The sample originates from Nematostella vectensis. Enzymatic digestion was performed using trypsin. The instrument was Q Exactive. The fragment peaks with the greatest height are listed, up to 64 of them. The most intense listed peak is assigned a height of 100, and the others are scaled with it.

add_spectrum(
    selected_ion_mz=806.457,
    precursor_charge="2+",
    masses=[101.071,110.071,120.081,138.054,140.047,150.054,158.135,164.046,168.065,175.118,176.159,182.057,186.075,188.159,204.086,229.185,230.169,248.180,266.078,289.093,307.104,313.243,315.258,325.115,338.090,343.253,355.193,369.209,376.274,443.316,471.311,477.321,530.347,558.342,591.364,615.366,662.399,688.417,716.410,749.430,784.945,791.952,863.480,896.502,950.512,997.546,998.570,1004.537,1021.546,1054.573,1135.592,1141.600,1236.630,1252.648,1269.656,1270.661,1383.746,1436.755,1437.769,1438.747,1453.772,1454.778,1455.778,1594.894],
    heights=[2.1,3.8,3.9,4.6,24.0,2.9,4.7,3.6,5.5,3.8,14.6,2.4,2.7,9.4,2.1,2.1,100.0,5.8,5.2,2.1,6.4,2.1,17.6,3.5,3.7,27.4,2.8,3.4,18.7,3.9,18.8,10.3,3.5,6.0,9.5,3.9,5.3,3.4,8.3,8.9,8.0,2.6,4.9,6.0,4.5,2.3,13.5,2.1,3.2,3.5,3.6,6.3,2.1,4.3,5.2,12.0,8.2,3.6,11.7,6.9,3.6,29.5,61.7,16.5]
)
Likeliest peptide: [+229.1629]-LQSGTFSANTK[+229.1629], 0.99
PTMs: a TMT 6/10/11-plex tag on the N-terminus and a TMT 6/10/11-plex tag on K11
Elemental formula: C65[13C]8H120N16[15N]2O22
Intensity explained: 49%
From protein: RNA 3'-terminal phosphate cyclase (NEMVEDRAFT_v1g106626, A7S6R8)
Position in protein: 69-79
Organism: Nematostella vectensis
Fragment annotation: 101.071 = imm. Q; 120.081 = imm. F; 230.169 = intact tag; 315.258 = a1; 343.253 = b1; 376.274 = y1; 443.316 = a2; 471.311 = b2; 477.321 = y2; 530.347 = a3; 558.342 = b3; 591.364 = y3; 615.366 = b4; 662.399 = y4; 688.417 = a5; 716.410 = b5; 749.430 = y5; 863.480 = b6; 896.502 = y6; 950.512 = b7; 997.546 = y7; 1021.546 = b8; 1054.573 = y8; 1135.592 = b9; 1141.600 = y9; 1236.630 = b10; 1269.656 = y10